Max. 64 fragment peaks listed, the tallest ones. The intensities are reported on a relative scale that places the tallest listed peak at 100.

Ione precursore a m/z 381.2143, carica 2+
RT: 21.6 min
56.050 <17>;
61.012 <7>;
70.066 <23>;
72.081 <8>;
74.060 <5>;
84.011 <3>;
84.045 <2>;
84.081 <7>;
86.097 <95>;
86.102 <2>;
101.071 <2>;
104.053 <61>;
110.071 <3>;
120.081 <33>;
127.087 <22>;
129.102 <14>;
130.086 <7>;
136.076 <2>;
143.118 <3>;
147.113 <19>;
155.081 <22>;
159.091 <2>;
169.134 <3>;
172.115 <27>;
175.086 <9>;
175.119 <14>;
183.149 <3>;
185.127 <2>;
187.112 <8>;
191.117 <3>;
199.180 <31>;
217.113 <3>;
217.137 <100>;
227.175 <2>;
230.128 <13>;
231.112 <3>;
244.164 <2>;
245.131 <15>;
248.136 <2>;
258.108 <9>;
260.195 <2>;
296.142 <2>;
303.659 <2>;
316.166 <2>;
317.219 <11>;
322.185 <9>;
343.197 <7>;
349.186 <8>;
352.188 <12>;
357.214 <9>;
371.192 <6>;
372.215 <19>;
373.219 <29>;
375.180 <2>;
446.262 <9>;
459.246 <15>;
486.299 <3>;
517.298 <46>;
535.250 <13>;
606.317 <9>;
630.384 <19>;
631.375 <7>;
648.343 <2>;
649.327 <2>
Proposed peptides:
#1 MLAEGLK (prob. 99%)
Intensity explained: 52% | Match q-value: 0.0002 | Protein match: fumarate hydratase (PSYICH_LOCUS5614, A0A9P0GC51) | Precursor neutral mass: 760.414 Da
Explained peaks:
56.050 <17> (?);
61.012 <7> (?);
70.066 <23> (?);
72.081 <8> (?);
74.060 <5> (?);
84.011 <3> (?);
84.045 <2> (immonium E-18);
84.081 <7> (immonium K-17);
86.097 <95> (immonium L/I);
86.102 <2> (?);
101.071 <2> (?);
104.053 <61> (immonium M);
110.071 <3> (?);
120.081 <33> (?);
127.087 <22> (?);
129.102 <14> (y1-18);
130.086 <7> (y1-17);
136.076 <2> (?);
143.118 <3> (?);
147.113 <19> (y1);
155.081 <22> (?);
159.091 <2> (?);
169.134 <3> (?);
172.115 <27> (?);
175.086 <9> (?);
175.119 <14> (?);
183.149 <3> (?);
185.127 <2> (internal LA);
187.112 <8> (?);
191.117 <3> (?);
199.180 <31> (?);
217.113 <3> (?);
217.137 <100> (a2);
227.175 <2> (?);
230.128 <13> (?);
231.112 <3> (?);
244.164 <2> (?);
245.131 <15> (b2);
248.136 <2> (?);
258.108 <9> (internal AEG);
260.195 <2> (y2);
296.142 <2> (?);
303.659 <2> (?);
316.166 <2> (b3);
317.219 <11> (y3);
322.185 <9> (?);
343.197 <7> (?);
349.186 <8> (?);
352.188 <12> (?);
357.214 <9> (?);
371.192 <6> (internal LAEG);
372.215 <19> (prec-18(2+));
373.219 <29> (?);
375.180 <2> (?);
446.262 <9> (y4);
459.246 <15> (?);
486.299 <3> (?);
517.298 <46> (y5);
535.250 <13> (?);
606.317 <9> (?);
630.384 <19> (y6);
631.375 <7> (?);
648.343 <2> (?);
649.327 <2> (?)

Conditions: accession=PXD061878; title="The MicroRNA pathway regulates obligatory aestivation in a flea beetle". In terms of species, the sample is from Psylliodes chrysocephalus. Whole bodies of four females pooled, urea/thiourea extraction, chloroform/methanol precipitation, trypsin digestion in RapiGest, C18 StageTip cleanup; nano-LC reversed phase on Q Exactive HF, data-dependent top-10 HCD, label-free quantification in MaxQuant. Sample details: material: whole body, adult females (pool of 4). Cleavage enzyme: trypsin. Precursors were fragmented using HCD.